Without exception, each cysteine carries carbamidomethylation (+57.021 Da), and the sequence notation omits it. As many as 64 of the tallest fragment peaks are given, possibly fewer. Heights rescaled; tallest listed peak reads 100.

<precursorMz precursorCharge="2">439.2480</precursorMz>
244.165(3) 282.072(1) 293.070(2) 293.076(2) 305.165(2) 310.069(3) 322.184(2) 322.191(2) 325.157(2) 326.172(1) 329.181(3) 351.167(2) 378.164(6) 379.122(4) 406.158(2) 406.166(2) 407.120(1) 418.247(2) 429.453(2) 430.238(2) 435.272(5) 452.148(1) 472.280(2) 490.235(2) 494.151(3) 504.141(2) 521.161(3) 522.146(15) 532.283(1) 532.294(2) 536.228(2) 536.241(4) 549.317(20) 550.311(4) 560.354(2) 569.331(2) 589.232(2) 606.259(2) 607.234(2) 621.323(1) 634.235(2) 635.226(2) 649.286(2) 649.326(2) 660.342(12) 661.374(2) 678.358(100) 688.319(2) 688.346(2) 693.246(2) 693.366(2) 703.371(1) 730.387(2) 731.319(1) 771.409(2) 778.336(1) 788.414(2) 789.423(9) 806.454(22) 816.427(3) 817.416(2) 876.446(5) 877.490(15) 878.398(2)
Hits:
#1 AKENIFR | confident, 99%
Chemical formula: C39H64N12O11 | Calculated mass: 876.4818 Da | Explained intensity: 61% | Bonds covered: 6 of 6 | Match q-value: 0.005 | Residues the ladder does not order: none
Annotation:
  678.358 y(5)
  806.454 y(6)
  549.317 y(4)
  877.490 prec
  660.342 y(5)-H2O
  789.423 y(6)-NH3
  435.272 y(3)
  329.181 b(3)
  418.247 y(3)-NH3
  322.184 y(2)
  430.238 prec-H2O^2
  305.165 y(2)-NH3
  703.371 b(6)
  532.283 y(4)-NH3

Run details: The sample analysed here came from Chryseobacterium nematophagum. Recorded for this sample: material: culture supernatant (secreted proteins); time: overnight culture; extract: TCA precipitation. Enzyme used for proteolysis: trypsin. Data acquired on timsTOF HT.